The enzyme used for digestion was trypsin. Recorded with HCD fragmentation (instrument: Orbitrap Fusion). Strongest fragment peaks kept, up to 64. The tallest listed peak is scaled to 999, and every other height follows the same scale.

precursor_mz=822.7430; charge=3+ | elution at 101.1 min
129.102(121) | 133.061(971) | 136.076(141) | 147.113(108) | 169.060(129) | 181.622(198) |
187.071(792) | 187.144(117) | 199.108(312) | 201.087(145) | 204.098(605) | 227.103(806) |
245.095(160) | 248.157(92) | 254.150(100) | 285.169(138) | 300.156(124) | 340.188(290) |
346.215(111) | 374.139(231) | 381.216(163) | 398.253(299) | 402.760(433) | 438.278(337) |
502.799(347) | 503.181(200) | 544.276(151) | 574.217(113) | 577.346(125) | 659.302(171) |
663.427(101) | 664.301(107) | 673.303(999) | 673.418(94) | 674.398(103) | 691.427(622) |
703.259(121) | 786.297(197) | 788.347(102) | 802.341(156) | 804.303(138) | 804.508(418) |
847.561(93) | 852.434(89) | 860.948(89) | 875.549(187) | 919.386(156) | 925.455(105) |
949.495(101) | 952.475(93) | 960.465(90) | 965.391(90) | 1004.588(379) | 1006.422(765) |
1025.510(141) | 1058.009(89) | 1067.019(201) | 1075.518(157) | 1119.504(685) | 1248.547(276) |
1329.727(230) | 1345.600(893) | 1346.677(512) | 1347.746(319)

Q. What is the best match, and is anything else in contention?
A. QRIPPVLAELNDPM(ox)EEAETIAN (99%)

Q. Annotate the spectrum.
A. y1 at 133.061; y2-NH3 at 187.071; int(AE) at 201.087; y2 at 204.098; int(PM(ox)) at 245.095; b4²⁺ at 248.157; b2 at 285.169; y3-NH3 at 300.156; b6²⁺ at 346.215; int(PM(ox)E) at 374.139; b3 at 398.253; b7²⁺ at 402.760; b8²⁺ at 438.278; b9²⁺ at 502.799; int(PM(ox)EE) at 503.181; int(PM(ox)EEA) at 574.217; a6 at 663.427; b6-H2O at 673.418; b6-NH3 at 674.398; b6 at 691.427; int(PM(ox)EEAE) at 703.259; b7 at 804.508; b8 at 875.549; b9 at 1004.588; b19-NH3²⁺ at 1067.019; b19²⁺ at 1075.518; b12-NH3 at 1329.727